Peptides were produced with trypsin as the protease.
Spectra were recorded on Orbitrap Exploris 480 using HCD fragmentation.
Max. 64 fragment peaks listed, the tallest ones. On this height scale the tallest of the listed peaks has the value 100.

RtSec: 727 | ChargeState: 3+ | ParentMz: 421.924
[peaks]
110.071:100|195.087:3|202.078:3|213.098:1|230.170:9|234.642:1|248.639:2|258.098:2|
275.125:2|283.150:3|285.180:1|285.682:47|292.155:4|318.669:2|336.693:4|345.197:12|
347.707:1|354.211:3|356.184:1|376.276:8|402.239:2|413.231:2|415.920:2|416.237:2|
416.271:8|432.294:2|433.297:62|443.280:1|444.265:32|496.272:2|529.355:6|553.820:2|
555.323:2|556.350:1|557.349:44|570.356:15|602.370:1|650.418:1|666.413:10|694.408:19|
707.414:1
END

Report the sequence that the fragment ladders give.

Taking the precursor at m/z 421.924 with its charge of 3+, we get a neutral mass of 1262.750 Da.

y series from the C-terminal end, starting value H2O + H+ (19.018):
y1 376.276: +357.258 = K(+229.16)
y2 433.297: +57.021 = G
y3 570.356: +137.059 = H
y4 707.414: +137.058 = H
Subtracting the last y ion from MH+: 556.34 = an unresolved gap

The b series is read from the N-terminus and starts from a proton (1.007):
b1 345.197: +344.190 = D with the terminal +229.16
b2 444.265: +99.068 = V
b3 557.349: +113.084 = L/I
b4 694.408: +137.059 = H
From: last b ion; to: whole peptide (MH+ - H2O); difference: 551.34 = an unresolved gap

matched_peptide = (+229.16)-DVIHHGK(+229.16); calculated_mass = 1262.750 Da. These steps cannot tell L from I.

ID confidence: 0.99
Annotated peaks: 376.276 is y1; 433.297 is y2; 570.356 is y3; 285.682 is y3++; 707.414 is y4; 354.211 is y4++; 345.197 is b1; 444.265 is b2; 557.349 is b3; 694.408 is b4; 347.707 is b4++; 416.237 is b5++; 402.239 is y5-NH3++; 416.271 is a2; 529.355 is a3; 666.413 is a4; 415.920 is parent-H2O+++; 195.087 is HG internal; 275.125 is HH internal; 110.071 is H immonium; 230.170 is intact tag